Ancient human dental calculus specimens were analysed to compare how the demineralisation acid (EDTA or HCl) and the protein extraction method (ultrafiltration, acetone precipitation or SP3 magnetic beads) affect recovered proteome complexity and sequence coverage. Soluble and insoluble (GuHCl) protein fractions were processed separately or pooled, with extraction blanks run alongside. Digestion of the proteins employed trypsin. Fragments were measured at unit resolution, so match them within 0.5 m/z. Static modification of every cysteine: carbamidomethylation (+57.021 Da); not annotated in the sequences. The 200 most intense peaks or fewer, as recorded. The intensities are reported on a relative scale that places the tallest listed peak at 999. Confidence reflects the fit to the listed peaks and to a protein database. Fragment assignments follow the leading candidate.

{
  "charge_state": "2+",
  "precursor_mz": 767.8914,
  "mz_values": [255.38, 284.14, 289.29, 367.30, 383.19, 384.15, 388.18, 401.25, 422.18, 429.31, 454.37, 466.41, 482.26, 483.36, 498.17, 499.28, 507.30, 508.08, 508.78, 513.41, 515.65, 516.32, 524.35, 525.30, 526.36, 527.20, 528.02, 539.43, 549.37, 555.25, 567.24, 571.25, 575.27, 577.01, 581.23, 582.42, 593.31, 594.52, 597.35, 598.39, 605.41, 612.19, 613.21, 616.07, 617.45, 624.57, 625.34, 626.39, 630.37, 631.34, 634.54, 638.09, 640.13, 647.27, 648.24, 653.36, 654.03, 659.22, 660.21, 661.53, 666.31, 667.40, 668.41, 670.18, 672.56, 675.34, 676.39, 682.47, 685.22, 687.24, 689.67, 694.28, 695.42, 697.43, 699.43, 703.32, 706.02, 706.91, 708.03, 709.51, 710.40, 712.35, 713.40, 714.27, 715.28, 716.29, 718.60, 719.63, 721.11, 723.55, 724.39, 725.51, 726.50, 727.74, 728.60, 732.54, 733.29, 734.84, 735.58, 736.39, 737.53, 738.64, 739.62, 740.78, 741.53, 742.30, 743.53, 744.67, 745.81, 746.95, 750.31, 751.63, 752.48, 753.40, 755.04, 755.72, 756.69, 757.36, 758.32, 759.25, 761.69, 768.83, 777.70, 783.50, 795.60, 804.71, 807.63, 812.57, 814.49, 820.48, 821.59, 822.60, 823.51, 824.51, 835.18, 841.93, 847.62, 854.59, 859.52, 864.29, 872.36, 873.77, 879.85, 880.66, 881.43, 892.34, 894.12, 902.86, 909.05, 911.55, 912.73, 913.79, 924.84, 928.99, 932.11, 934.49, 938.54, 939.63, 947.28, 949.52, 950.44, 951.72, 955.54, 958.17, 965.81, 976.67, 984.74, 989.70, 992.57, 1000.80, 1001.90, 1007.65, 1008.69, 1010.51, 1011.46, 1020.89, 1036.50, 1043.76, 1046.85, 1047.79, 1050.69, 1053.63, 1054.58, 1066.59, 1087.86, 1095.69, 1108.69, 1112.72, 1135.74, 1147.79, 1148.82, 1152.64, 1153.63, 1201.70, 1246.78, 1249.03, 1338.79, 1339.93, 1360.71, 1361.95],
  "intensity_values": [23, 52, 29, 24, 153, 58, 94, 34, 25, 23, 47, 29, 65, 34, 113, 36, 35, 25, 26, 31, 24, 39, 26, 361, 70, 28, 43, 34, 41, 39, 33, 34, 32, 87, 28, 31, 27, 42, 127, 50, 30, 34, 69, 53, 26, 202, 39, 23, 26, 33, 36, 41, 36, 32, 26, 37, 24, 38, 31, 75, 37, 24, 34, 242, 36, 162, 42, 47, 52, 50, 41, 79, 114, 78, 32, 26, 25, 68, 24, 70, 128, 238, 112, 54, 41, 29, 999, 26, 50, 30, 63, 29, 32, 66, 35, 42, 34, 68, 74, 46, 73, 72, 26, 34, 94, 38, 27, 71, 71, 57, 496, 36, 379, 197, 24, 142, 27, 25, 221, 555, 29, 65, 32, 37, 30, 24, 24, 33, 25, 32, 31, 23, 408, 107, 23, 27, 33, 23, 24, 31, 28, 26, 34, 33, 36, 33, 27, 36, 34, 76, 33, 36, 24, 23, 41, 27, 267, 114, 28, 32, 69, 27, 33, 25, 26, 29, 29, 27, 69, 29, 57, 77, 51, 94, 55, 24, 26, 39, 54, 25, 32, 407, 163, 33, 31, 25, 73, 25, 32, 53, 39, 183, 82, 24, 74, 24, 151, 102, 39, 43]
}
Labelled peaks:
289.29,y(2) +NR
388.18,y(3) +V
525.30,y(4) +H
695.42,y(6) +AV
752.48,y(7) +G
823.51,y(8) +A
938.54,y(9) +D
1053.63,y(10) +D
1152.64,y(11) +V
577.01,y(11)^2+
1338.79,y(12) +W
670.18,y(12)^2+
718.60,y(13)^2+ +P
383.19,b(3) +VPW
482.26,b(4) +V
597.35,b(5) +D
712.35,b(6) +D
783.50,b(7) +A
911.55,b(9) +GA
1010.51,b(10) +V
1246.78,b(12) +HV
1360.71,b(13) +N
992.57,b(10)-18
454.37,a(4)
759.25,precursor-18^2+
526.36,y(4) isotope
598.39,b(5) isotope
713.40,b(6) isotope
753.40,y(7) isotope
824.51,y(8) isotope
912.73,b(9) isotope
939.63,y(9) isotope
1011.46,b(10) isotope
1054.58,y(10) isotope
1153.63,y(11) isotope
1339.93,y(12) isotope
Match: VPWVDDAGAVHVNR
Match confidence: near certain
Alternatives: -
PTMs: none; Calculated monoisotopic mass: 1533.7688 Da; Error: -0.4 ppm; Cleavages seen: 13 of 13; Measured neutral mass: 1533.768 Da